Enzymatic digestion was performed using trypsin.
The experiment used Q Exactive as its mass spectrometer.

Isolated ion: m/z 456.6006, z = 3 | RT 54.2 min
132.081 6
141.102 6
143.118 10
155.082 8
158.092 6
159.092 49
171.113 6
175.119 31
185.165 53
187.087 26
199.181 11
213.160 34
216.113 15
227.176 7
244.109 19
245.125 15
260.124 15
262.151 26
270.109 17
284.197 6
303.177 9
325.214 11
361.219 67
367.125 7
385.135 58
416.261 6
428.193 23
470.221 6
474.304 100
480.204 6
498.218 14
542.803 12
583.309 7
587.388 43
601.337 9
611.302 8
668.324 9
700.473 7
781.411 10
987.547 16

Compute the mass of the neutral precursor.
1366.780 Da, the result of (m/z minus 1.00728) times 3.

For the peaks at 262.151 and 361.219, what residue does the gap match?
The peaks are 99.068 apart, matching valine (V) with residue mass 99.068.

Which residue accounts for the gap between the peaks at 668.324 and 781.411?
The step is 113.087; leucine or isoleucine (L/I) has residue mass 113.084 and matches it.

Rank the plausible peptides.
  LVAPGDDLLLVSR | confident, 99%

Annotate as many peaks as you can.
y1 175.119, y2 262.151, y3 361.219, y4 474.304, y5 587.388, y6 700.473, y9 987.547, y10++ 542.803, b2 213.160, b3 284.197, b7 668.324, b8 781.411, y1-NH3 158.092, y2-NH3 245.125, a2 185.165, internal-VA-CO 143.118, internal-PG 155.082, internal-VA 171.113, internal-LL-CO 199.181, internal-LL 227.176, internal-PGD 270.109, internal-PGDD 385.135, internal-PGDDL 498.218, internal-PGDDLL 611.302

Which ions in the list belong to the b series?
b2, b3, b7 and b8.